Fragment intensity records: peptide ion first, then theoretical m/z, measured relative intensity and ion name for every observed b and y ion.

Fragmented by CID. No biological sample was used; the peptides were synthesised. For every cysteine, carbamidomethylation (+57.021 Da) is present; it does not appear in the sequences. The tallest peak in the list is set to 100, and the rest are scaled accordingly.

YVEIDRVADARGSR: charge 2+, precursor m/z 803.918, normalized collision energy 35
1061.526,100.00 [b9] 546.311,64.31 [y5] 716.863,64.31 [b13(2+)] 494.276,41.06 [y9(2+)]
776.394,19.64 [b6] 608.331,10.71 [y11(2+)] 1432.718,5.36 [b13] 416.225,3.57 [y8(2+)]
644.836,3.57 [b11(2+)] 673.347,3.57 [b12(2+)] 732.375,3.57 [y7] 831.443,3.57 [y8]
946.499,3.57 [b8] 319.172,1.79 [y3]

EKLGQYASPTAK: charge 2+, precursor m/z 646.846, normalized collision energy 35
922.463,100.00 [y9] 1035.547,93.99 [y10] 737.383,70.02 [y7] 574.320,49.00 [y6]
503.282,38.99 [y5] 416.250,32.01 [y4] 371.229,28.00 [b3] 582.325,27.00 [y11(2+)]
865.441,23.00 [y8] 573.793,13.00 [b11(2+)] 258.145,11.00 [b2] 556.309,11.00 [b5]
1146.579,11.00 [b11] 538.275,10.00 [b10(2+)] 719.372,10.00 [b6] 428.250,8.00 [b4]
877.441,8.00 [b8] 790.409,7.00 [b7] 1075.542,6.00 [b10] 287.663,4.00 [y6(2+)]
518.277,4.00 [y10(2+)] 369.195,3.00 [y7(2+)] 218.150,2.00 [y2] 319.198,2.00 [y3]
360.190,2.00 [b6(2+)] 433.224,2.00 [y8(2+)] 487.751,2.00 [b9(2+)]

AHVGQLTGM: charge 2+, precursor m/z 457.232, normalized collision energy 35
382.706,100.00 [b8(2+)] 764.405,52.00 [b8] 707.383,21.00 [b7] 150.058,17.00 [y1]
606.292,15.00 [y6] 207.080,11.00 [y2] 308.127,10.00 [y3] 421.212,5.00 [y4]
493.252,5.00 [b5] 365.193,2.00 [b4] 705.360,2.00 [y7] 209.103,1.00 [b2]
354.195,1.00 [b7(2+)]

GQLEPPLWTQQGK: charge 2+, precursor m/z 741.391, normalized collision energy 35
1054.568,100.00 [y9] 527.788,30.00 [y9(2+)] 428.214,18.99 [b4] 648.851,8.00 [y11(2+)]
561.299,7.00 [y5] 921.483,6.00 [b8] 1183.611,6.00 [y10] 299.171,5.00 [b3]
957.515,4.00 [y8] 747.378,3.00 [y6] 1296.695,3.00 [y11] 592.309,2.00 [y10(2+)]
735.404,2.00 [b7] 460.251,1.00 [y4] 525.267,1.00 [b5] 1022.531,1.00 [b9]
1150.589,1.00 [b10] 1278.648,1.00 [b11]

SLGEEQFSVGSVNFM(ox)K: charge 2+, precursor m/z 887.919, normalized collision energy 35
798.381,100.00 [y7] 984.482,50.00 [y9] 878.389,32.01 [b8] 1131.550,29.00 [y10]
555.260,28.00 [y4] 741.360,23.00 [y6] 897.450,21.00 [y8] 977.457,20.00 [b9]
791.357,18.99 [b7] 787.861,18.01 [y14(2+)] 1259.609,16.00 [y11] 1388.651,13.00 [y12]
441.217,7.00 [y3] 654.328,7.00 [y5] 1034.479,7.00 [b10] 1220.579,7.00 [b12]
644.289,6.00 [b6] 1334.622,6.00 [b13] 516.230,5.00 [b5] 844.403,5.00 [y15(2+)]
759.351,4.00 [y13(2+)] 1481.691,4.00 [b14] 1628.726,4.00 [b15] 294.148,3.00 [y2]
387.187,3.00 [b4] 1121.511,3.00 [b11] 630.308,2.00 [y11(2+)] 694.829,2.00 [y12(2+)]
1574.716,2.00 [y14]